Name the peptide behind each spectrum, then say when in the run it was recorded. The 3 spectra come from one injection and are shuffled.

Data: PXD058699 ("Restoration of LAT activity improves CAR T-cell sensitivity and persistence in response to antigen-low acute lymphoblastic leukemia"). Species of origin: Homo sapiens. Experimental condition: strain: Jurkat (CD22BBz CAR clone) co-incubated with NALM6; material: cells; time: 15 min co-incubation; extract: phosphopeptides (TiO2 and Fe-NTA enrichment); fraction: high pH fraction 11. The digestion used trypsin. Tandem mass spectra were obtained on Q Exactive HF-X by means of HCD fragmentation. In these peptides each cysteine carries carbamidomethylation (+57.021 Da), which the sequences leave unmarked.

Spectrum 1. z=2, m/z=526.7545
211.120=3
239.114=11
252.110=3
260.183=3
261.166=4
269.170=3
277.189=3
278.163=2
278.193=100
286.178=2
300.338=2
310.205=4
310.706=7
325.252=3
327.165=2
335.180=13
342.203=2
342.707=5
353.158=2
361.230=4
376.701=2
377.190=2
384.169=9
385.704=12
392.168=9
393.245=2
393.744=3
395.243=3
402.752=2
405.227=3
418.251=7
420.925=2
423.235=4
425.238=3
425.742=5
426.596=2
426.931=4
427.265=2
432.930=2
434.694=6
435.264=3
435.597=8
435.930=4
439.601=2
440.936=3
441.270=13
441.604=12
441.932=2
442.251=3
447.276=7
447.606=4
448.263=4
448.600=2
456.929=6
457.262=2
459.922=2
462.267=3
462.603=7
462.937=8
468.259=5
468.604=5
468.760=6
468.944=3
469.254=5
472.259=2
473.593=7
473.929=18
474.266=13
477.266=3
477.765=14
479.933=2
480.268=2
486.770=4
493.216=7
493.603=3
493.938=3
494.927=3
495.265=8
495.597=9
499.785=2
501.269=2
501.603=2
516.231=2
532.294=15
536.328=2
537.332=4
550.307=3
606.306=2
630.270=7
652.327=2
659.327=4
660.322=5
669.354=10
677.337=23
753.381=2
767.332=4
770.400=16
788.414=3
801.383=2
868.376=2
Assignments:
278.193 y2
516.231 y4
630.270 y5
767.332 y6
384.169 y6++
868.376 y7
434.694 y7++
286.178 b3
423.235 b4
260.183 y2-H2O
261.166 y2-NH3
361.230 y3-H3PO4
418.251 y4-H3PO4
532.294 y5-H3PO4
669.354 y6-H3PO4
335.180 y6-H3PO4++
770.400 y7-H3PO4
385.704 y7-H3PO4++
442.251 y8-H3PO4++
405.227 b4-H2O
677.337 b7-H3PO4
395.243 a4
477.765 prec-H3PO4++
211.120 int. TH-CO
239.114 int. TH
252.110 int. HN
353.158 int. THN
Peptide: ALTHNGT[Phospho]PR[Label:13C(6)] (confidence 99%)
Retention time: 20.7 min

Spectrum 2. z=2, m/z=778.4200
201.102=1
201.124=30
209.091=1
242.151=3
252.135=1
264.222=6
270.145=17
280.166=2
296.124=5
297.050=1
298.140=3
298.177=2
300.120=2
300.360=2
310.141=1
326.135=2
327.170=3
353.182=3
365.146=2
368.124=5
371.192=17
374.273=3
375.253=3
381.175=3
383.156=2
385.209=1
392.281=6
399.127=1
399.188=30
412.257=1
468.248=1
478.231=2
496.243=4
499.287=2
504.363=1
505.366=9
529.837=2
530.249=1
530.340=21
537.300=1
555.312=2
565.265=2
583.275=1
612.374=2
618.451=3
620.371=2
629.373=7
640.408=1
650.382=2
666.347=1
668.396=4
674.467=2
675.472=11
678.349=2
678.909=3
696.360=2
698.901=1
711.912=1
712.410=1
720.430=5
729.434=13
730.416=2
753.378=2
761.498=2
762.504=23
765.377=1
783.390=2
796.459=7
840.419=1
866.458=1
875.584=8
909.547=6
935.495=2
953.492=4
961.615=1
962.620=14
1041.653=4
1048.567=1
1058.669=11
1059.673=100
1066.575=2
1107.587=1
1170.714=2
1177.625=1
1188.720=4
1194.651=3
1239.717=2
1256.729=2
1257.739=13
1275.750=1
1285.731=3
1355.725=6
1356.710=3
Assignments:
264.222 y2
392.281 y3
505.366 y4
618.451 y5
675.472 y6
762.504 y7
875.584 y8
962.620 y9
1059.673 y10
530.340 y10++
1188.720 y11
1355.725 y12
201.124 b2
368.124 b3
374.273 y3-H2O
375.253 y3-NH3
1041.653 y10-H2O
1170.714 y11-H2O
1257.739 y12-H3PO4
629.373 y12-H3PO4++
678.909 y13-H3PO4++
270.145 b3-H3PO4
399.188 b4-H3PO4
496.243 b5-H3PO4
583.275 b6-H3PO4
696.360 b7-H3PO4
783.390 b8-H3PO4
840.419 b9-H3PO4
953.492 b10-H3PO4
1066.575 b11-H3PO4
729.434 prec-H3PO4++
242.151 int. LQ
280.166 int. PSL-H2O
297.050 int. S[Phospho]E
298.177 int. PSL
385.209 int. PSLS
412.257 int. GLLQ
555.312 int. PSLSGL
Peptide: TVS[Phospho]EPSLSGLLQIK[Label:2H(4)] (confidence 99%)
Retention time: 115.0 min

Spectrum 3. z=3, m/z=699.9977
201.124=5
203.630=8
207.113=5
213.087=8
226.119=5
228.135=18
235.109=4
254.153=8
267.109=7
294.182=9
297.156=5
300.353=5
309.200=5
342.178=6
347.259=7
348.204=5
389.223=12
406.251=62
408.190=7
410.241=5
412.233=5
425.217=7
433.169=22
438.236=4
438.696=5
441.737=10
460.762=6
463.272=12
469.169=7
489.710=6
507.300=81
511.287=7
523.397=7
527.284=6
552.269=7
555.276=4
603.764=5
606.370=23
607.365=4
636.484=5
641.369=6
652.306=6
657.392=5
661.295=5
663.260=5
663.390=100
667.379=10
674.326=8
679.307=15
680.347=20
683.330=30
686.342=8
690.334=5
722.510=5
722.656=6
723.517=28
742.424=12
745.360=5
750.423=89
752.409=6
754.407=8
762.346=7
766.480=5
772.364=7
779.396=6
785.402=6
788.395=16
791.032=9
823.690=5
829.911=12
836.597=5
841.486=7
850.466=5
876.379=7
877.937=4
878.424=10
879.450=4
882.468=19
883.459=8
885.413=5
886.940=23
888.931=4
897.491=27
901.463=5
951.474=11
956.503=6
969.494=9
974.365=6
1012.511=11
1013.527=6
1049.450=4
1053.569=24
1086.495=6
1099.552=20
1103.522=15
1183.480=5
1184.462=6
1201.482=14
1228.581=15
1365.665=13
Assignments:
309.200 y2
406.251 y3
203.630 y3++
507.300 y4
254.153 y4++
606.370 y5
663.390 y6
750.423 y7
897.491 y8
1012.511 y9
1099.552 y10
1228.581 y11
1365.665 y12
683.330 y12++
788.395 y14++
228.135 b3
342.178 b4
1201.482 b11
389.223 y3-NH3
674.326 y12-H2O++
779.396 y14-H2O++
829.911 y15-H3PO4++
886.940 y16-H3PO4++
425.217 b5-H3PO4
901.463 b9-H3PO4
1103.522 b11-H3PO4
1183.480 b11-H2O
1184.462 b11-NH3
201.124 int. VT
207.113 int. FS-CO
226.119 int. PQ
235.109 int. FS
267.109 int. HE
348.204 int. PLH
469.169 int. HESD
679.307 int. PLHESD
Peptide: GGLNT[Phospho]PLHESDFSGVTPQR[Label:13C(6)] (confidence 99%)
Retention time: 72.1 min